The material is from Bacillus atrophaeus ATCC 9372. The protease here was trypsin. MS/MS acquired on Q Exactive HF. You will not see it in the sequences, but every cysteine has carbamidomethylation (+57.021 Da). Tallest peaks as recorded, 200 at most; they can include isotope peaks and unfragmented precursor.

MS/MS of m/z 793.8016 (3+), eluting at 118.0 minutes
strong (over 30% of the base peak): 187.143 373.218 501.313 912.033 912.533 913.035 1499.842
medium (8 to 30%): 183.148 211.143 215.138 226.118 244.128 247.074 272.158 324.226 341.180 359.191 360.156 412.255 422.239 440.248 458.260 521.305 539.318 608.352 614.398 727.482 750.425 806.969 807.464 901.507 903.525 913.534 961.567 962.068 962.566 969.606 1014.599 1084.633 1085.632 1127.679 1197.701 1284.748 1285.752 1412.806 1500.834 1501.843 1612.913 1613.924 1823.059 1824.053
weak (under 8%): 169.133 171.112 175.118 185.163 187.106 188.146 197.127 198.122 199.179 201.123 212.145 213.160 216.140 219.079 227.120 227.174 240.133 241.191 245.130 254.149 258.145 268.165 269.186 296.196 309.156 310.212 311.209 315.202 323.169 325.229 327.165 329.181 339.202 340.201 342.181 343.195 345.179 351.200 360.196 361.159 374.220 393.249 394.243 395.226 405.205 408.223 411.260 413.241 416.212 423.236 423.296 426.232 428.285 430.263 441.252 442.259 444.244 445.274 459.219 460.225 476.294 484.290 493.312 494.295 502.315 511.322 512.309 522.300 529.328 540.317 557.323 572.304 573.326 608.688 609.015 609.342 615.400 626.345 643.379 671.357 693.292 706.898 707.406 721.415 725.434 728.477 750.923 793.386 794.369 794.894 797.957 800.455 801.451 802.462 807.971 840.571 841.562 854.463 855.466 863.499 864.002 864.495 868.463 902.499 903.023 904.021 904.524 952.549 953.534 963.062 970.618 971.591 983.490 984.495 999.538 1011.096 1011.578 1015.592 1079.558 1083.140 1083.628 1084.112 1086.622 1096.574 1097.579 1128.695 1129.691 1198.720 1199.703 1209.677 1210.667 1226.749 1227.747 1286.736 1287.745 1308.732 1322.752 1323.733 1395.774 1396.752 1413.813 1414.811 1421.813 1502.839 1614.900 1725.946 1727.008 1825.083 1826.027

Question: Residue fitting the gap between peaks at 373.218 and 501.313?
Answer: Here the gap is 128.095, a match for lysine (K) with its residue mass of 128.095.

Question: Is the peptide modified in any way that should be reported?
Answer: No modifications to list.

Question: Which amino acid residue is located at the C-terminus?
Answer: R, arginine.

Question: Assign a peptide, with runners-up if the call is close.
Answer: TLGSVVPILSQSIDELIIKPTR (99%)

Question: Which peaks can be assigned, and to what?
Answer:
int LG 171.112
y(1) 175.118
int PI-CO 183.148
int SV 187.106
a(2) 187.143
a(2) isotope 188.146
b(2)-H2O 197.127
int IL-CO 199.179
int LS 201.123
int PI 211.143
int PI isotope 212.145
b(2) 215.138
b(2) isotope 216.140
int GSV-H2O 226.118
int GSV-H2O isotope 227.120
int IL 227.174
int LGS-H2O 240.133
int GSV 244.128
int GSV isotope 245.130
b(3)-H2O 254.149
int LGS 258.145
b(3) 272.158
int VVP 296.196
int VPI 310.212
int PIL 324.226
int PIL isotope 325.229
int LSQ 329.181
b(4)-H2O 341.180
b(4)-H2O isotope 342.181
int GSVV 343.195
b(4) 359.191
b(4) isotope 360.196
y(3) 373.218
y(3) isotope 374.220
int PILS 411.260
int LSQS 416.212
int VPIL 423.296
a(5) 430.263
b(5)-H2O 440.248
b(5)-H2O isotope 441.252
b(5)-H2O 2nd isotope 442.259
b(5) 458.260
y(4)-NH3 484.290
y(4) 501.313
y(4) isotope 502.315
b(6)-H2O 539.318
b(6)-H2O isotope 540.317
b(6) 557.323
y(5) 614.398
y(5) isotope 615.400
int PILSQS 626.345
y(6) 727.482
y(13)++ 750.425
y(13)++ isotope 750.923
y(14)-H2O++ 797.957
y(14)++ 806.969
y(14)++ isotope 807.464
y(14)++ 2nd isotope 807.971
y(7) 840.571
y(15)++ 863.499
y(15)++ isotope 864.002
y(16)-H2O++ 903.023
y(16)-NH3++ 903.525
y(16)-NH3++ isotope 904.021
y(16)-NH3++ 2nd isotope 904.524
y(16)++ 912.033
y(16)++ isotope 912.533
y(16)++ 2nd isotope 913.035
y(16)++ 3rd isotope 913.534
y(17)++ 961.567
y(17)++ isotope 962.068
y(17)++ 2nd isotope 962.566
y(17)++ 3rd isotope 963.062
y(8) 969.606
y(18)++ 1011.096
y(9) 1084.633
y(9) isotope 1085.632
y(11) 1284.748
y(11) isotope 1285.752
y(12)-NH3 1395.774
y(12) 1412.806
y(12) isotope 1413.813
y(12) 2nd isotope 1414.811
y(13) 1499.842
y(13) isotope 1500.834
y(13) 2nd isotope 1501.843
y(13) 3rd isotope 1502.839
y(14) 1612.913
y(14) isotope 1613.924
y(16) 1823.059
y(16) isotope 1824.053

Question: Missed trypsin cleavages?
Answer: No site was missed.